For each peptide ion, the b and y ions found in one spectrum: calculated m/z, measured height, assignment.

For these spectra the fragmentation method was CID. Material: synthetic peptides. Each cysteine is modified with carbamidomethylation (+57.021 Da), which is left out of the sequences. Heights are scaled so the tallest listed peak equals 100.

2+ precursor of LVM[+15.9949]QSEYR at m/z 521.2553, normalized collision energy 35
MZ = 175.119; abundance = 2; annotation = y1
MZ = 213.160; abundance = 16; annotation = b2
MZ = 338.182; abundance = 21; annotation = y2
MZ = 360.195; abundance = 13; annotation = b3
MZ = 415.179; abundance = 100; annotation = y6(2+)
MZ = 464.713; abundance = 17; annotation = y7(2+)
MZ = 467.225; abundance = 8; annotation = y3
MZ = 488.254; abundance = 6; annotation = b4
MZ = 554.257; abundance = 17; annotation = y4
MZ = 575.286; abundance = 4; annotation = b5
MZ = 682.315; abundance = 30; annotation = y5
MZ = 704.328; abundance = 5; annotation = b6
MZ = 829.351; abundance = 66; annotation = y6
MZ = 867.392; abundance = 2; annotation = b7
MZ = 928.419; abundance = 2; annotation = y7

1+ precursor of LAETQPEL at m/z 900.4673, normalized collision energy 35
MZ = 314.171; abundance = 5; annotation = b3
MZ = 358.197; abundance = 21; annotation = y3
MZ = 415.219; abundance = 7; annotation = b4
MZ = 486.256; abundance = 4; annotation = y4
MZ = 543.277; abundance = 100; annotation = b5
MZ = 587.304; abundance = 6; annotation = y5
MZ = 640.330; abundance = 4; annotation = b6
MZ = 716.346; abundance = 3; annotation = y6
MZ = 769.373; abundance = 17; annotation = b7
MZ = 787.383; abundance = 3; annotation = y7

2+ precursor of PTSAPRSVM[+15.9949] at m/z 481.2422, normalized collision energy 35
MZ = 166.053; abundance = 10; annotation = y1
MZ = 199.108; abundance = 24; annotation = b2
MZ = 265.122; abundance = 1; annotation = y2
MZ = 286.140; abundance = 7; annotation = b3
MZ = 303.157; abundance = 9; annotation = y5(2+)
MZ = 357.177; abundance = 16; annotation = b4
MZ = 382.192; abundance = 1; annotation = y7(2+)
MZ = 398.719; abundance = 6; annotation = b8(2+)
MZ = 432.716; abundance = 3; annotation = y8(2+)
MZ = 454.230; abundance = 4; annotation = b5
MZ = 508.255; abundance = 2; annotation = y4
MZ = 605.308; abundance = 78; annotation = y5
MZ = 610.331; abundance = 2; annotation = b6
MZ = 676.345; abundance = 21; annotation = y6
MZ = 697.363; abundance = 1; annotation = b7
MZ = 763.377; abundance = 100; annotation = y7
MZ = 796.431; abundance = 15; annotation = b8
MZ = 864.424; abundance = 21; annotation = y8

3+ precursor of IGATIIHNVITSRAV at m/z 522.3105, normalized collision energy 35
MZ = 171.113; abundance = 5; annotation = b2
MZ = 189.123; abundance = 1; annotation = y2
MZ = 242.150; abundance = 4; annotation = b3
MZ = 267.156; abundance = 3; annotation = y5(2+)
MZ = 323.698; abundance = 3; annotation = y6(2+)
MZ = 343.198; abundance = 4; annotation = b4
MZ = 345.224; abundance = 3; annotation = y3
MZ = 353.716; abundance = 1; annotation = b7(2+)
MZ = 410.737; abundance = 5; annotation = b8(2+)
MZ = 430.253; abundance = 2; annotation = y8(2+)
MZ = 432.257; abundance = 20; annotation = y4
MZ = 456.282; abundance = 10; annotation = b5
MZ = 460.272; abundance = 65; annotation = b9(2+)
MZ = 498.783; abundance = 15; annotation = y9(2+)
MZ = 516.814; abundance = 7; annotation = b10(2+)
MZ = 533.304; abundance = 58; annotation = y5
MZ = 555.325; abundance = 25; annotation = y10(2+)
MZ = 567.338; abundance = 13; annotation = b11(2+)
MZ = 569.366; abundance = 2; annotation = b6
MZ = 610.854; abundance = 1; annotation = b12(2+)
MZ = 611.867; abundance = 12; annotation = y11(2+)
MZ = 646.388; abundance = 29; annotation = y6
MZ = 662.391; abundance = 27; annotation = y12(2+)
MZ = 688.904; abundance = 14; annotation = b13(2+)
MZ = 697.909; abundance = 35; annotation = y13(2+)
MZ = 706.425; abundance = 3; annotation = b7
MZ = 724.423; abundance = 18; annotation = b14(2+)
MZ = 726.420; abundance = 100; annotation = y14(2+)
MZ = 745.457; abundance = 4; annotation = y7
MZ = 820.468; abundance = 2; annotation = b8
MZ = 859.500; abundance = 3; annotation = y8
MZ = 919.536; abundance = 17; annotation = b9
MZ = 1032.620; abundance = 2; annotation = b10

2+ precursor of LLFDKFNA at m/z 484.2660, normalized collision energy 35
MZ = 227.175; abundance = 34; annotation = b2
MZ = 371.182; abundance = 5; annotation = y6(2+)
MZ = 374.244; abundance = 4; annotation = b3
MZ = 427.724; abundance = 2; annotation = y7(2+)
MZ = 439.742; abundance = 7; annotation = b7(2+)
MZ = 594.288; abundance = 9; annotation = y5
MZ = 741.357; abundance = 100; annotation = y6
MZ = 764.434; abundance = 1; annotation = b6
MZ = 854.441; abundance = 2; annotation = y7

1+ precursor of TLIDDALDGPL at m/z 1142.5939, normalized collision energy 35
MZ = 401.203; abundance = 3; annotation = y4
MZ = 443.250; abundance = 5; annotation = b4
MZ = 514.287; abundance = 14; annotation = y5
MZ = 558.277; abundance = 6; annotation = b5
MZ = 585.324; abundance = 10; annotation = y6
MZ = 629.314; abundance = 27; annotation = b6
MZ = 700.351; abundance = 10; annotation = y7
MZ = 742.398; abundance = 41; annotation = b7
MZ = 815.378; abundance = 13; annotation = y8
MZ = 857.425; abundance = 100; annotation = b8
MZ = 914.447; abundance = 85; annotation = b9
MZ = 928.462; abundance = 19; annotation = y9
MZ = 1011.499; abundance = 27; annotation = b10
MZ = 1041.546; abundance = 6; annotation = y10

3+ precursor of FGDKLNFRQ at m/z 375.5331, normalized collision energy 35
MZ = 147.076; abundance = 2; annotation = y1
MZ = 205.097; abundance = 4; annotation = b2
MZ = 225.627; abundance = 1; annotation = y3(2+)
MZ = 282.648; abundance = 2; annotation = y4(2+)
MZ = 303.178; abundance = 3; annotation = y2
MZ = 339.190; abundance = 1; annotation = y5(2+)
MZ = 403.238; abundance = 5; annotation = y6(2+)
MZ = 450.246; abundance = 8; annotation = y3
MZ = 460.751; abundance = 24; annotation = y7(2+)
MZ = 489.262; abundance = 100; annotation = y8(2+)
MZ = 489.761; abundance = 57; annotation = b8(2+)
MZ = 564.289; abundance = 3; annotation = y4
MZ = 677.373; abundance = 2; annotation = y5

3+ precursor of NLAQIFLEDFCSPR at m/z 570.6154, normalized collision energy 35
MZ = 175.119; abundance = 7; annotation = y1
MZ = 228.134; abundance = 22; annotation = b2
MZ = 260.121; abundance = 12; annotation = y4(2+)
MZ = 272.172; abundance = 27; annotation = y2
MZ = 299.171; abundance = 12; annotation = b3
MZ = 333.655; abundance = 15; annotation = y5(2+)
MZ = 359.204; abundance = 93; annotation = y3
MZ = 391.169; abundance = 27; annotation = y6(2+)
MZ = 427.230; abundance = 20; annotation = b4
MZ = 455.690; abundance = 39; annotation = y7(2+)
MZ = 512.232; abundance = 80; annotation = y8(2+)
MZ = 519.234; abundance = 100; annotation = y4
MZ = 540.314; abundance = 78; annotation = b5
MZ = 585.766; abundance = 24; annotation = y9(2+)
MZ = 642.308; abundance = 20; annotation = y10(2+)
MZ = 666.303; abundance = 41; annotation = y5
MZ = 687.382; abundance = 71; annotation = b6
MZ = 706.337; abundance = 17; annotation = y11(2+)
MZ = 741.856; abundance = 93; annotation = y12(2+)
MZ = 781.330; abundance = 51; annotation = y6
MZ = 798.398; abundance = 12; annotation = y13(2+)
MZ = 800.466; abundance = 37; annotation = b7
MZ = 910.372; abundance = 24; annotation = y7
MZ = 929.509; abundance = 24; annotation = b8
MZ = 1023.456; abundance = 7; annotation = y8
MZ = 1044.536; abundance = 27; annotation = b9
MZ = 1191.604; abundance = 7; annotation = b10

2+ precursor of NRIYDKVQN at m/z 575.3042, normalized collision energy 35
MZ = 244.645; abundance = 6; annotation = y4(2+)
MZ = 261.119; abundance = 12; annotation = y2
MZ = 271.151; abundance = 13; annotation = b2
MZ = 360.188; abundance = 4; annotation = y3
MZ = 384.235; abundance = 24; annotation = b3
MZ = 395.714; abundance = 1; annotation = b6(2+)
MZ = 440.232; abundance = 7; annotation = y7(2+)
MZ = 445.248; abundance = 18; annotation = b7(2+)
MZ = 488.283; abundance = 54; annotation = y4
MZ = 509.277; abundance = 70; annotation = b8(2+)
MZ = 518.283; abundance = 93; annotation = y8(2+)
MZ = 547.299; abundance = 51; annotation = b4
MZ = 603.310; abundance = 3; annotation = y5
MZ = 662.326; abundance = 100; annotation = b5
MZ = 766.373; abundance = 1; annotation = y6
MZ = 790.421; abundance = 34; annotation = b6
MZ = 879.457; abundance = 12; annotation = y7
MZ = 889.489; abundance = 66; annotation = b7
MZ = 1017.548; abundance = 4; annotation = b8